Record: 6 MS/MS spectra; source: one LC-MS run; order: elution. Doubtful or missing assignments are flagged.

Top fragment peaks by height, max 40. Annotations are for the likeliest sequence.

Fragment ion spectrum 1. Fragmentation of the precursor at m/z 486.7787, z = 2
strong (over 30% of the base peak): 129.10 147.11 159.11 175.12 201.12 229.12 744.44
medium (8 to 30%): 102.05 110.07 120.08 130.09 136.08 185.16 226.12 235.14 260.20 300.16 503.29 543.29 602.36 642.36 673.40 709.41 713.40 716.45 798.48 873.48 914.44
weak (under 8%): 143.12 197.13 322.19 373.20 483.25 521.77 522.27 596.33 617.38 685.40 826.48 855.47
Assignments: {"175.12": "y1 +R", "503.29": "y4 +NTL", "602.36": "y5 +V", "673.40": "y6 +A", "744.44": "y7 +A", "873.48": "y8 +E", "229.12": "b2 +VE", "300.16": "b3 +A", "855.47": "y8-18", "201.12": "a2", "102.05": "immonium E"}
Putative peptide: VEAAVNTLR (98%)
Mods: none | Calculated mass: 971.5400 Da | Bond coverage: 6 of 8 | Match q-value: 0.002 | Measured neutral mass: 971.543 Da

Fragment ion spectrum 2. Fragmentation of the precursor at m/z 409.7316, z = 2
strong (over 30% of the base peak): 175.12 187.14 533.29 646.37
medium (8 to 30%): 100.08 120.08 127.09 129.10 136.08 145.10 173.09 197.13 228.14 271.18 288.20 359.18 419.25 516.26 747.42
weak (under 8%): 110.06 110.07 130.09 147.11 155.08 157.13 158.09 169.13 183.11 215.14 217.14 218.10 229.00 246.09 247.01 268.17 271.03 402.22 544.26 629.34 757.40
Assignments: {"175.12": "y1 +R", "288.20": "y2 +L", "419.25": "y3 +M", "533.29": "y4 +N", "646.37": "y5 +I", "747.42": "y6 +T", "173.09": "b2 +AT", "158.09": "y1-17", "271.18": "y2-17", "402.22": "y3-17", "516.26": "y4-17", "629.34": "y5-17", "155.08": "b2-18", "268.17": "b3-18", "145.10": "a2", "187.14": "int. TI-28", "197.13": "int. TI-18", "215.14": "int. TI", "218.10": "int. NM-28", "228.14": "int. IN", "246.09": "int. NM", "359.18": "int. INM"}
Putative peptide: ATINMLR (98%)
Mods: none | Calculated mass: 817.4480 Da | Bond coverage: 6 of 6 | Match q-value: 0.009 | Measured neutral mass: 817.449 Da

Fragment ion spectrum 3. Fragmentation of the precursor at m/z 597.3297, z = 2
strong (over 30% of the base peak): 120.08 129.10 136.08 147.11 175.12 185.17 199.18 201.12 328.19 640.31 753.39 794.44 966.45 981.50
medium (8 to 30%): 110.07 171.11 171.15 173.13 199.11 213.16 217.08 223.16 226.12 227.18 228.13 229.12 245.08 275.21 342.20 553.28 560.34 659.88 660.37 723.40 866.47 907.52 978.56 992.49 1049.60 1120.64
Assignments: no ion series assigned
Putative peptide: unknown
Measured neutral mass: 1192.645 Da

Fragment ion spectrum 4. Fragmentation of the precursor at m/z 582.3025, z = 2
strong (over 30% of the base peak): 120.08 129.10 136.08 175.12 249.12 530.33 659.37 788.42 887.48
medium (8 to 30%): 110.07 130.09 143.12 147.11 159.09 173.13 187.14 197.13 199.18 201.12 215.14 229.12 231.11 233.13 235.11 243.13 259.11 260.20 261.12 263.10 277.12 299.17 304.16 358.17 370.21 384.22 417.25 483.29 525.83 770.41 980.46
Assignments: {"175.12": "y1 +R", "304.16": "y2 +E", "417.25": "y3 +I", "530.33": "y4 +L", "659.37": "y5 +E", "788.42": "y6 +E", "887.48": "y7 +V", "277.12": "b2 +EF", "770.41": "y6-18", "259.11": "b2-18", "358.17": "b3-18", "249.12": "a2", "201.12": "int. VE-28", "215.14": "int. EL-28", "229.12": "int. VE", "243.13": "int. EL", "120.08": "immonium F"}
Putative peptide: EFVEELIER (99%)
Mods: none | Calculated mass: 1162.5870 Da | Bond coverage: 7 of 8 | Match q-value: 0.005 | Measured neutral mass: 1162.590 Da

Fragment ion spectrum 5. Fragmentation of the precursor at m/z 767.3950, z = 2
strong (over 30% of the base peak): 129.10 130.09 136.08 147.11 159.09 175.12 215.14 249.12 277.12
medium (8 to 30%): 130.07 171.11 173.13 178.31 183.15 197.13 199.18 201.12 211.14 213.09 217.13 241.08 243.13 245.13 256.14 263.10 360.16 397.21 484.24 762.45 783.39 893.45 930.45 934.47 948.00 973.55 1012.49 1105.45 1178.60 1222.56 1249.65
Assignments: no ion series assigned
Putative peptide: no reliable match
Measured neutral mass: 1532.775 Da

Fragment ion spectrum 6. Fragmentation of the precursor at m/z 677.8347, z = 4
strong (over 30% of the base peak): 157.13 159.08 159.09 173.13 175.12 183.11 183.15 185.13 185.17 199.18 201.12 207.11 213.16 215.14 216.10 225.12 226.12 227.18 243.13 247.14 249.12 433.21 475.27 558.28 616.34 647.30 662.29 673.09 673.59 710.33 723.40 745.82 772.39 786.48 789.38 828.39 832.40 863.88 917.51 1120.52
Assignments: no ion series assigned
Putative peptide: no confident match
Measured neutral mass: 2707.310 Da

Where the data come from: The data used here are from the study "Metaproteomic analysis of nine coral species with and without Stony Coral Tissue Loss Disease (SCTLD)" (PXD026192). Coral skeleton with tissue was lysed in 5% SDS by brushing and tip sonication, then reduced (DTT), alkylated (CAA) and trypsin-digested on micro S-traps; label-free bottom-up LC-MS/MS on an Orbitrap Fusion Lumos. Sample details: organism: Pseudodiploria clivosa; material: coral nubbin (tissue with skeleton). Protease used: trypsin. Source instrument: Orbitrap Fusion Lumos.